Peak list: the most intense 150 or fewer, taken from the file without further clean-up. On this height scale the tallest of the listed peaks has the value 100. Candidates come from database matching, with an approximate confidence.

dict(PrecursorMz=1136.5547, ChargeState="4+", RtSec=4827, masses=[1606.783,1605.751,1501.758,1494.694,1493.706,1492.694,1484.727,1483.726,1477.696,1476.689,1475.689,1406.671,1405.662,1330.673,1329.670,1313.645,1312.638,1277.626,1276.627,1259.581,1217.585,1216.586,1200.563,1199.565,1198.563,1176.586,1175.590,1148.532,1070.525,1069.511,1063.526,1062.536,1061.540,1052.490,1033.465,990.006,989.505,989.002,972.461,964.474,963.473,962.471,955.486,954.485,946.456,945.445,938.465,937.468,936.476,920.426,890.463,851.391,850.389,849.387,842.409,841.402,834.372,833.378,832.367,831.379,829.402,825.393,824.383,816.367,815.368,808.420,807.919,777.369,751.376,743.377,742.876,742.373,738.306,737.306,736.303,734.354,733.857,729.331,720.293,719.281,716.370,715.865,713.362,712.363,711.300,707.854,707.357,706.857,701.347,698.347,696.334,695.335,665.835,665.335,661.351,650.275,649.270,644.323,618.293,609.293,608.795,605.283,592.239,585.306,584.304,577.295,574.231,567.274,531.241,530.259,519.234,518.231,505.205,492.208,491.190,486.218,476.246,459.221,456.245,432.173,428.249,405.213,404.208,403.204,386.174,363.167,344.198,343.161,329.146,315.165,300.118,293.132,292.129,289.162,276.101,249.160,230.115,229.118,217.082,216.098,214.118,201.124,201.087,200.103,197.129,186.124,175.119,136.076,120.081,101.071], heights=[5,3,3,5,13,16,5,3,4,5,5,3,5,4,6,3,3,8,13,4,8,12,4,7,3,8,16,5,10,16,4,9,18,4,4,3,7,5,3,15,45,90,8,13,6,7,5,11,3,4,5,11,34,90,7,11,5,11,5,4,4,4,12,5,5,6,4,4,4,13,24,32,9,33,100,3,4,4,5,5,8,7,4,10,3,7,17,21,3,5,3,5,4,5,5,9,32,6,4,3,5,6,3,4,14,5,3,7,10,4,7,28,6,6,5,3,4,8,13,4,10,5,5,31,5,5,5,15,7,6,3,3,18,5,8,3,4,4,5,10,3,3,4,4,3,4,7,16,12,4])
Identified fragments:
m/z 101.071: immonium Q
m/z 120.081: immonium F
m/z 136.076: immonium Y
m/z 175.119: y1
m/z 186.124: internal-NV-CO
m/z 200.103: internal-QA
m/z 201.087: internal-AE
m/z 201.124: a2
m/z 214.118: internal-NV
m/z 216.098: internal-SQ
m/z 217.082: internal-SE
m/z 229.118: b2
m/z 230.115: internal-QT
m/z 276.101: internal-QM[Oxidation]
m/z 289.162: y2
m/z 292.129: internal-YQ
m/z 293.132: internal-YQ 13C
m/z 315.165: a3
m/z 329.146: internal-QAE
m/z 343.161: b3
m/z 363.167: internal-YQA
m/z 386.174: y3-NH3
m/z 403.204: y3
m/z 404.208: y3 13C
m/z 405.213: internal-LYQ
m/z 428.249: a4
m/z 432.173: internal-SETN
m/z 456.245: b4
m/z 476.246: internal-ALYQ
m/z 486.218: internal-QEID
m/z 491.190: internal-SQM[Oxidation]Q
m/z 492.208: internal-YQAE
m/z 505.205: internal-QM[Oxidation]QT
m/z 518.231: y4
m/z 519.234: y4 13C
m/z 567.274: b5-NH3
m/z 584.304: b5
m/z 585.306: b5 13C
m/z 649.270: y5
m/z 650.275: y5 13C
m/z 695.335: b6-NH3
m/z 696.334: b6-NH3 13C
m/z 712.363: b6
m/z 713.362: b6 13C
m/z 719.281: y6-NH3
m/z 736.303: y6
m/z 737.306: y6 13C
m/z 738.306: y6 13C2
m/z 824.383: b7-NH3
m/z 825.393: b7-NH3 13C
m/z 831.379: y7-H2O
m/z 832.367: y7-NH3
m/z 841.402: b7
m/z 842.409: b7 13C
m/z 849.387: y7
m/z 850.389: y7 13C
m/z 851.391: y7 13C2
m/z 936.476: b8-H2O
m/z 937.468: b8-NH3
m/z 938.465: b8-NH3 13C
m/z 945.445: y8-NH3
m/z 946.456: y8-NH3 13C
m/z 954.485: b8
m/z 955.486: b8 13C
m/z 962.471: y8
m/z 963.473: y8 13C
m/z 964.474: y8 13C2
m/z 1052.490: b9-NH3
m/z 1061.540: y9
m/z 1062.536: y9 13C
m/z 1069.511: b9
m/z 1175.590: y10
m/z 1176.586: y10 13C
m/z 1198.563: b10-H2O
m/z 1199.565: b10-NH3
m/z 1200.563: b10-NH3 13C
m/z 1216.586: b10
m/z 1217.585: b10 13C
m/z 1276.627: y11
m/z 1277.626: y11 13C
m/z 1312.638: b11-NH3
m/z 1313.645: b11-NH3 13C
m/z 1329.670: b11
m/z 1330.673: b11 13C
m/z 1405.662: y12
m/z 1406.671: y12 13C
m/z 1475.689: y13-NH3
m/z 1476.689: y13-NH3 13C
m/z 1477.696: y13-NH3 13C2
m/z 1483.726: b13-H2O
m/z 1484.727: b13-NH3
m/z 1492.694: y13
m/z 1493.706: y13 13C
m/z 1501.758: b13
Proposed sequence: LDNLQQEIDFLTALYQAELSQM[Oxidation]QTQISETNVILSMDNNR
Confidence in the match: 99%
Other possibilities: none
Mods: oxidation on M22
Molecular formula: C193H312N52O70S2
Precursor error: +0.1 ppm
Bond coverage: 24 of 38
Protein match: Keratin, type II cytoskeletal 1 (KRT1, P04264)
Position in protein: 305-343
Protein's organism: Homo sapiens

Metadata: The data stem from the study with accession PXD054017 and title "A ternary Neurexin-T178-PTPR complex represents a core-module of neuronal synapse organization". Organisms in this study: Mus musculus and Rattus norvegicus. Protein cleavage by trypsin.